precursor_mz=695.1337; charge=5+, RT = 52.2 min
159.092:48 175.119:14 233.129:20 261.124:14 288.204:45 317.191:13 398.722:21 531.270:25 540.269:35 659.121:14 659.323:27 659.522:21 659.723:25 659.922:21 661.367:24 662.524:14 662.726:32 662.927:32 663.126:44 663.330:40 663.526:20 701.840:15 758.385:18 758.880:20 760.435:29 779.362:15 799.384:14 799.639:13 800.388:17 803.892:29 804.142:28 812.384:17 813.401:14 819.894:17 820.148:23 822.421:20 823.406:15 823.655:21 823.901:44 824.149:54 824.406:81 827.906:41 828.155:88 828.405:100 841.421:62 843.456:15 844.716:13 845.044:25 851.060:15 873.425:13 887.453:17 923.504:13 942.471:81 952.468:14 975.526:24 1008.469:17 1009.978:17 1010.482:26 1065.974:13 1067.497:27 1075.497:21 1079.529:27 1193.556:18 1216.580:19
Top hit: YPIE(+14.02)HGIITNWDDMEKIWHHTFYNELR [uncertain, 45%]; else YPIEHGIITNWD(+14.02)DMEKIWHHTFYNELR [outside chance, 20%]; else something else [outside chance, 35%]
The fragments leave the site open.
Ion assignments (first sequence):
175.119	y1
288.204	y2
841.421	y6
942.471	y7
1079.529	y8
540.269	y8++
1216.580	y9
701.840	y10++
758.385	y11++
822.421	y12++
952.468	y14++
1009.978	y15++
1067.497	y16++
662.524	y26^5
261.124	b2
823.406	y6-H2O
233.129	a2
661.367	internal-PIE(+14.02)HGI
159.092	imm. W
662.726	y26^5 iso1
662.927	y26^5 iso2
663.126	y26^5 iso3
758.880	y11++ iso1
1010.482	y15++ iso1

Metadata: The sample is from Homo sapiens. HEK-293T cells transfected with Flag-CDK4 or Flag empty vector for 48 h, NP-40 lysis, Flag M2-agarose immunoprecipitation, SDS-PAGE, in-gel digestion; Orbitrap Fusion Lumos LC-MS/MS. Conditions of this sample: strain: HEK-293T; material: cells; genotype: Flag-CDK4 overexpression; treatment: anti-Flag immunoprecipitation; time: 48 h after transfection; extract: Flag M2-agarose pull-down, SDS-PAGE. Digest: trypsin. Instrument used: Orbitrap Fusion Lumos. Fragmentation used: HCD.